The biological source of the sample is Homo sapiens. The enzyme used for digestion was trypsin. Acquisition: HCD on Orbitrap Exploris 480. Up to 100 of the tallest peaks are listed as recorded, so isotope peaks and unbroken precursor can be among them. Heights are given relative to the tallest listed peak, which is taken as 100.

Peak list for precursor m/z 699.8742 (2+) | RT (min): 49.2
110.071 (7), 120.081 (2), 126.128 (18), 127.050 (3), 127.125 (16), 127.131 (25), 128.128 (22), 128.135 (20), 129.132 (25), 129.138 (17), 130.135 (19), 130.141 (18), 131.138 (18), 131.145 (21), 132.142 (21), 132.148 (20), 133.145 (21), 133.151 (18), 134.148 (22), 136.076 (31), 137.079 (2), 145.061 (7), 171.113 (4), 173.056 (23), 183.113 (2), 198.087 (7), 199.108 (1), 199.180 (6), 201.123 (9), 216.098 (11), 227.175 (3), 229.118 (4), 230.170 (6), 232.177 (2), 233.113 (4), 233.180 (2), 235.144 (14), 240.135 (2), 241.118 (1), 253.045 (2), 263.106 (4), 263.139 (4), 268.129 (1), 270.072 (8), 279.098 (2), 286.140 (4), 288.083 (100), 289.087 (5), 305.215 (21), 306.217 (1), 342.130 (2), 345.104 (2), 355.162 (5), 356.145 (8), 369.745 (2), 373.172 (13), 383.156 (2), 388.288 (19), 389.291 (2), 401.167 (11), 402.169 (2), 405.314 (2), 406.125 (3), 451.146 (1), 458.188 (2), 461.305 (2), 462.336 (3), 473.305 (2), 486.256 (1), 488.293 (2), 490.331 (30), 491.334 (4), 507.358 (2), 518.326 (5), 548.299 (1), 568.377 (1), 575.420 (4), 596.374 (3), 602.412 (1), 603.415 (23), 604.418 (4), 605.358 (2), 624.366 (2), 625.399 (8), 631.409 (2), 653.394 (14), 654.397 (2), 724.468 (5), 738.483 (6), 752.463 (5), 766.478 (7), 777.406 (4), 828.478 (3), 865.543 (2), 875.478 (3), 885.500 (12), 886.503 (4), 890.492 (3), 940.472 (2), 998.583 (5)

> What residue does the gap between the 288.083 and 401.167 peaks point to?
The spacing comes out at 113.084. That corresponds to leucine or isoleucine (L/I), residue mass 113.084.

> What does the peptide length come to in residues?
The peptide has 10 residues.

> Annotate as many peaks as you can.
  126.128 tag reporter
  127.125 tag reporter
  127.131 tag reporter
  128.128 tag reporter
  128.135 tag reporter
  129.132 tag reporter
  129.138 tag reporter
  130.135 tag reporter
  130.141 tag reporter
  131.138 tag reporter
  131.145 tag reporter
  132.142 tag reporter
  132.148 tag reporter
  133.145 tag reporter
  133.151 tag reporter
  134.148 tag reporter
  136.076 immonium Y
  137.079 immonium Y iso1
  145.061 a2
  173.056 b2
  233.113 y2
  270.072 b3-H2O
  286.140 int GDI
  288.083 b3
  289.087 b3 iso1
  305.215 tag ion
  306.217 tag ion iso1
  373.172 a4
  383.156 b4-H2O
  401.167 b4
  402.169 b4 iso1
  603.415 int LGK[TMTpro]
  604.418 int LGK[TMTpro] iso1
  653.394 int GK[TMTpro]Y
  654.397 int GK[TMTpro]Y iso1
  752.463 int GK[TMTpro]YV
  766.478 int LGK[TMTpro]Y
  828.478 y4
  885.500 y5
  886.503 y5 iso1
  998.583 y6

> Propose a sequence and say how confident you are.
DGDILGK[TMTpro]YVD
ID confidence: confident, 99%

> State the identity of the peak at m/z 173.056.
At m/z 173.056: b2, corresponding to the first 2 residues (DG), charge 1+.

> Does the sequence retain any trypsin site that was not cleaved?
Yes; the enzyme missed 1, after K7.

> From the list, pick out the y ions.
y2, y4, y5 and y6.